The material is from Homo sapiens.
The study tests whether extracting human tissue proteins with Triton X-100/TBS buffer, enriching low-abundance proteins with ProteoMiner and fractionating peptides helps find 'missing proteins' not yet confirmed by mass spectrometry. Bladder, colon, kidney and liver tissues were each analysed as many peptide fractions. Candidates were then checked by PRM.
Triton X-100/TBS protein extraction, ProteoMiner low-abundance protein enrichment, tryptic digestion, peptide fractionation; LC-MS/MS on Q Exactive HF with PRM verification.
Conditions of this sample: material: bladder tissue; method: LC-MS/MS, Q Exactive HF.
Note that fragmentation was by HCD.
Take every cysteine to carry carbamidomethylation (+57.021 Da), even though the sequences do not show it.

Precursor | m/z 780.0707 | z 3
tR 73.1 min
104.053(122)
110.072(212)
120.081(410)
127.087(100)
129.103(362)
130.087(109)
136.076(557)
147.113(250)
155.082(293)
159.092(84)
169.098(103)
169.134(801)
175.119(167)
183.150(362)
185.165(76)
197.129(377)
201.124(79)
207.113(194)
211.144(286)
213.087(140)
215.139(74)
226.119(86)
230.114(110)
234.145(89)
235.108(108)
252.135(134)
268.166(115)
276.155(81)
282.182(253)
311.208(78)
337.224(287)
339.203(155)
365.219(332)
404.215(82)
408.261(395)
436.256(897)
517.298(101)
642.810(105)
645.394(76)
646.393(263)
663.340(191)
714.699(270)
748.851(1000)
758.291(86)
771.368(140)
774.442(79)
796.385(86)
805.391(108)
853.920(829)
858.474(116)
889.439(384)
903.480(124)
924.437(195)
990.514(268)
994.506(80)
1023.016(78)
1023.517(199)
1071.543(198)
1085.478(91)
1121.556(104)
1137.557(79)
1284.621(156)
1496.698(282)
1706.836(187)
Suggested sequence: PVPGPLAPLPDYMSEEKLQEK
Probability: 99%
Also possible: nothing close
Formula: C106H168N24O33S; Calculated monoisotopic mass: 2337.1926 Da; Matched intensity: 75%; Cleavages seen: 17 of 20; From protein: Pre-mRNA-processing-splicing factor 8 (PRPF8, Q6P2Q9); Protein positions: 13-33; Neutral mass: 2337.190 Da
Fragment matches:
104.053: immonium M
127.087: internal PG-28
129.103: y1-18
130.087: y1-17
136.076: immonium Y
147.113: y1
155.082: internal PG
169.098: internal AP
169.134: a2
183.150: internal PL-28
197.129: b2
211.144: internal PL
213.087: internal PD
252.135: internal PGP
268.166: internal GPL
276.155: y2
282.182: internal PLA
339.203: internal GPLA
365.219: internal PGPL
404.215: y3
436.256: internal PGPLA
517.298: y4
642.810: y10^2
645.394: y5
714.699: y19^3
748.851: y12^2
774.442: y6
796.385: y13-18^2
805.391: y13^2
853.920: y14^2
889.439: y15^2
903.480: y7
990.514: y8
994.506: y17^2
1023.016: y18^2
1023.517: b19-17^2
1071.543: y19^2
1121.556: y9
1284.621: y10
1496.698: y12
1706.836: y14